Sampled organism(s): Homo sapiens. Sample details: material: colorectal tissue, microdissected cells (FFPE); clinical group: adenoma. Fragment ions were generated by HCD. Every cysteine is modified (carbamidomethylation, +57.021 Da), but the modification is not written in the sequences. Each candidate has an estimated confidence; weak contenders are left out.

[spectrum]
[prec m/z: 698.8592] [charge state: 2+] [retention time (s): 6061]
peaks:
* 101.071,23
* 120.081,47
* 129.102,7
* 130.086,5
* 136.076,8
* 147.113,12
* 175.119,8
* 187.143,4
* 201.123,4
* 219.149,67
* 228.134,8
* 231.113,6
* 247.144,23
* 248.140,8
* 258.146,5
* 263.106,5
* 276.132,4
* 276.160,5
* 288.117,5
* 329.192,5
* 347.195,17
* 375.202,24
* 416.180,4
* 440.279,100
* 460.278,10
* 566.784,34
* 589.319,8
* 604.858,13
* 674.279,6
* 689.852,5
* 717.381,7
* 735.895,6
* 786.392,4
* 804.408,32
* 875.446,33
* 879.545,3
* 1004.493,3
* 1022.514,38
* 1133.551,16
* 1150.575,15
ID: FVQFASQELAEK
Est. probability: 0.50
Competing matches: FVQFASQEIAEK, probability 0.50
The sequence fits with Ile and with Leu.
Neutral mass: 1395.704 Da
Identified fragments, assuming the first:
219.15,a2
120.08,immonium F
1022.51,y9
566.78,y10-H2O++
875.45,y8
804.41,y7
375.20,b3
101.07,immonium Q
247.14,b2
347.20,y3
1133.55,y10-NH3
1150.58,y10
147.11,y1
460.28,y4
228.13,internal-VQ
589.32,y5
248.14,internal-QF-CO
717.38,y6
129.10,y1-H2O
258.15,y2-H2O
689.85,prec-H2O++
130.09,y1-NH3
416.18,internal-ASQE
276.13,internal-QF
786.39,y7-H2O